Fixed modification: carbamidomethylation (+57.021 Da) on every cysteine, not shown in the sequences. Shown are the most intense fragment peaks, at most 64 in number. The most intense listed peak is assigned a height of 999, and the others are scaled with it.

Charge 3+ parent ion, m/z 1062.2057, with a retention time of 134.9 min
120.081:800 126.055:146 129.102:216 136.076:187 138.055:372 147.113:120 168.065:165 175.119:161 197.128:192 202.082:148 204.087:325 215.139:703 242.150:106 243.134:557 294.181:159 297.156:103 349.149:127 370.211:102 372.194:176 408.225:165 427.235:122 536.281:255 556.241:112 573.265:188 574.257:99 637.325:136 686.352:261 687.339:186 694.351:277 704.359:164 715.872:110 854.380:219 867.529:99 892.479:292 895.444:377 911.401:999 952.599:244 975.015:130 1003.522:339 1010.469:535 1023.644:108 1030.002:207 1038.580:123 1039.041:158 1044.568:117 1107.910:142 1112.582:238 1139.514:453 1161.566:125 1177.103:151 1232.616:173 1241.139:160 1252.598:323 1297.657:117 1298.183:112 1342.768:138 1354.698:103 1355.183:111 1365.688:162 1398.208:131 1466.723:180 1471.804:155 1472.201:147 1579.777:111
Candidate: ELFSNLQEFAGPSGKLTLLEVGCGTGANFK
Reliability: 0.99
Modified residues: only the fixed ones
Chemical formula: C142H222N36O45S
Precursor error: +1.3 ppm
Explained intensity: 68%
Cleavages seen: 23 of 29
Stretches of unproven order: E1-L2, P12-L16, G26-A27
Fragment assignments: 147.113 y1+, 294.181 y2+, 408.225 y3+, 536.281 y5+, 637.325 y6+, 694.351 y7+, 854.380 y8+, 911.401 y9+, 1010.469 y10+, 1139.514 y11+, 1252.598 y12+, 1365.688 y13+, 1466.723 y14+, 975.015 y19++, 1003.522 y20++, 1039.041 y21++, 1112.582 y22++, 1177.103 y23++, 1241.139 y24++, 1297.657 y25++, 1354.698 y26++, 1398.208 y27++, 243.134 b2+, 704.359 b6+, 129.102 y1-H2O+, 1232.616 y24-NH3++, 372.194 b3-H2O+, 573.265 b5-H2O+, 574.257 b5-NH3+, 686.352 b6-H2O+, 687.339 b6-NH3+, 1161.566 b10-H2O+, 215.139 a2+, 202.082 int. SN, 242.150 int. LQ, 349.149 int. FSN, 370.211 int. PSGK, 120.081 Imm-F

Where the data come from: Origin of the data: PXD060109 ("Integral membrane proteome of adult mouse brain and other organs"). Derived from Mus musculus. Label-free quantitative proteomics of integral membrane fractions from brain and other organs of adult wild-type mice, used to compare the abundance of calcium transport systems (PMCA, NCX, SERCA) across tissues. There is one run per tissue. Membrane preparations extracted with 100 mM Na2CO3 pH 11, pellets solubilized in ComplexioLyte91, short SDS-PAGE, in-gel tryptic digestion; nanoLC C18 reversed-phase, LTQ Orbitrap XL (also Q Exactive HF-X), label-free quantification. The sample: genotype: wild type; material: kidney; extract: integral membrane fraction (carbonate-extracted); time: adult. Proteins were proteolysed with trypsin.